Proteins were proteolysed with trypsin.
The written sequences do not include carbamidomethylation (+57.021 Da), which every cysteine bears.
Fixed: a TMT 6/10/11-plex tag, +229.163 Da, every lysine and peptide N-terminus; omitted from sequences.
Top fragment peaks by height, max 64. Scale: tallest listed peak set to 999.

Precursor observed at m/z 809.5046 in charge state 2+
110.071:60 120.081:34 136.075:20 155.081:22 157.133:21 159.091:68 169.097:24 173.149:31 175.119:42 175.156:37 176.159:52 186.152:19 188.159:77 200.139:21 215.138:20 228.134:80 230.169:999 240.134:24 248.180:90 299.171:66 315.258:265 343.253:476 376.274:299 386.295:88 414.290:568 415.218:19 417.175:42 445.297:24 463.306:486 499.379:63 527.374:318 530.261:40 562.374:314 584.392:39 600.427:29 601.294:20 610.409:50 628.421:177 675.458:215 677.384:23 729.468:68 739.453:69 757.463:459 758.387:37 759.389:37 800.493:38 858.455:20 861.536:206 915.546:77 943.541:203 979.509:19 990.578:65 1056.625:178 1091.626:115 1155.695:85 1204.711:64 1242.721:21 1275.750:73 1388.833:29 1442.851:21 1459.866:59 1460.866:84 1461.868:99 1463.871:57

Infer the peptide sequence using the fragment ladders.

Given a precursor m/z of 809.5046 and a charge of 2+, the neutral mass equals 1616.995 Da.

The y-ion series, read from the C-terminus, with a start of 19.018 (water plus a proton):
y1 376.274: +357.256 = K(+229.16)
y2 463.306: +87.032 = S
y3 562.374: +99.068 = V
y4 675.458: +113.084 = L/I
y5 861.536: +186.078 = W
y6 990.578: +129.042 = E
y7 1091.626: +101.048 = T
y8 1204.711: +113.085 = L/I
y9 1275.750: +71.039 = A
Remaining mass between the last y ion and MH+: 342.25 = L/I with the terminal +229.16

b series, read from the N-terminus, beginning at a proton (1.007):
b1 343.253: +342.246 = L/I with the terminal +229.16
b2 414.290: +71.037 = A
b3 527.374: +113.084 = L/I
b4 628.421: +101.047 = T
b5 757.463: +129.042 = E
b6 943.541: +186.078 = W
b7 1056.625: +113.084 = L/I
b8 1155.695: +99.070 = V
b9 1242.721: +87.026 = S
Last b ion to whole peptide (MH+, less water): 357.27 = K(+229.16)

Peptide match LALTEWLVSK; calc. mass 1616.991 Da. The mass differences alone cannot distinguish L from I.

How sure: 0.99
Peak assignments: 376.274 is y1+, 463.306 is y2+, 562.374 is y3+, 675.458 is y4+, 861.536 is y5+, 990.578 is y6+, 1091.626 is y7+, 1204.711 is y8+, 1275.750 is y9+, 343.253 is b1+, 414.290 is b2+, 527.374 is b3+, 628.421 is b4+, 757.463 is b5+, 943.541 is b6+, 1056.625 is b7+, 1155.695 is b8+, 1242.721 is b9+, 445.297 is y2-H2O+, 610.409 is b4-H2O+, 739.453 is b5-H2O+, 315.258 is a1+, 386.295 is a2+, 499.379 is a3+, 600.427 is a4+, 729.468 is a5+, 915.546 is a6+, 800.493 is prec-H2O++, 215.138 is int. LT, 415.218 is int. ALTE, 417.175 is int. TEW, 530.261 is int. LTEW, 159.091 is imm(W), 230.169 is whole tag